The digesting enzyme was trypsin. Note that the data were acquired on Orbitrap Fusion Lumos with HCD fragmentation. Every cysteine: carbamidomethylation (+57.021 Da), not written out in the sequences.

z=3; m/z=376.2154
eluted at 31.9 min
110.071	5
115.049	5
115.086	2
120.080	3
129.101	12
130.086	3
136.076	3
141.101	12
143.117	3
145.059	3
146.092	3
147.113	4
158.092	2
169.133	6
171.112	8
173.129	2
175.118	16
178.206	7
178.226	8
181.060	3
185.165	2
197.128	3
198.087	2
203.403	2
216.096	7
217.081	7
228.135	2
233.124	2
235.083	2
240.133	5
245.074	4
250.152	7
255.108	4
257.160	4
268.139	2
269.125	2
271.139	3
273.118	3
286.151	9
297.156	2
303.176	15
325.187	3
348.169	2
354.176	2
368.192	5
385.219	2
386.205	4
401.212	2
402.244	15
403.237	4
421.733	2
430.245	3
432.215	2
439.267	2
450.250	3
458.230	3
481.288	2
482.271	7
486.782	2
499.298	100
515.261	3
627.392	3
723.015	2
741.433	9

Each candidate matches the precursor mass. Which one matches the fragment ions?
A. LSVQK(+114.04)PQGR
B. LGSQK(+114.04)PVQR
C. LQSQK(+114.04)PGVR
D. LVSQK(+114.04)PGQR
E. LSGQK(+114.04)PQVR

Option B.

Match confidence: 99%
What each peak is: 175.118 (y_1); 303.176 (y_2); 402.244 (y_3); 499.298 (y_4); 250.152 (y_4²⁺); 741.433 (y_5); 171.112 (b_2); 386.205 (b_4); 158.092 (y_1-NH3); 286.151 (y_2-NH3); 385.219 (y_3-NH3); 481.288 (y_4-H2O); 482.271 (y_4-NH3); 240.133 (b_3-H2O); 368.192 (b_4-H2O); 143.117 (a_2); 145.059 (internal GS); 169.133 (internal PV-CO); 197.128 (internal PV); 198.087 (internal SQ-H2O); 216.096 (internal SQ); 228.135 (internal VQ); 255.108 (internal GSQ-H2O); 273.118 (internal GSQ); 325.187 (internal PVQ); 439.267 (internal K(+114.04)PV); 458.230 (internal SQK(+114.04))